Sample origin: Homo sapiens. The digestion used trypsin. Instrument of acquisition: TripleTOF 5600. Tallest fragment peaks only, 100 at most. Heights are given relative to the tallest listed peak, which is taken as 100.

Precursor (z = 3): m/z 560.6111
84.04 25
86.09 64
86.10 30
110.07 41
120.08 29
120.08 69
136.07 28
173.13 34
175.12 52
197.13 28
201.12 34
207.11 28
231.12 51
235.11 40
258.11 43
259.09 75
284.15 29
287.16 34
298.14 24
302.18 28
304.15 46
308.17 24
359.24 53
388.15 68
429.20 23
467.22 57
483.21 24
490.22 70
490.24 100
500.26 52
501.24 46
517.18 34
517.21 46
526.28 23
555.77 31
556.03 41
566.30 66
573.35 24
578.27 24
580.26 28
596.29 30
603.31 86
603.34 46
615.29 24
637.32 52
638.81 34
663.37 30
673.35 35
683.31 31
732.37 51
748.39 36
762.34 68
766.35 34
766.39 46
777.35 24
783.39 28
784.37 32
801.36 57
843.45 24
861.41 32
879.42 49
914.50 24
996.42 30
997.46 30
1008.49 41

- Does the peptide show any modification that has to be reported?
  No.

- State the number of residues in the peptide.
  Peptide length = 14 residues.

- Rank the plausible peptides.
  * SLTELQELEAVYER [very strong]

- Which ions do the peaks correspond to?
  m/z 175.12: y1
m/z 467.22: y3
m/z 566.30: y4
m/z 637.32: y5
m/z 766.39: y6
m/z 1008.49: y8
m/z 201.12: b2
m/z 914.50: b8
m/z 783.39: b7-H2O
m/z 784.37: b7-NH3
m/z 173.13: a2
m/z 84.04: imm. E-H2O
m/z 86.09: imm. L/I
m/z 136.07: imm. Y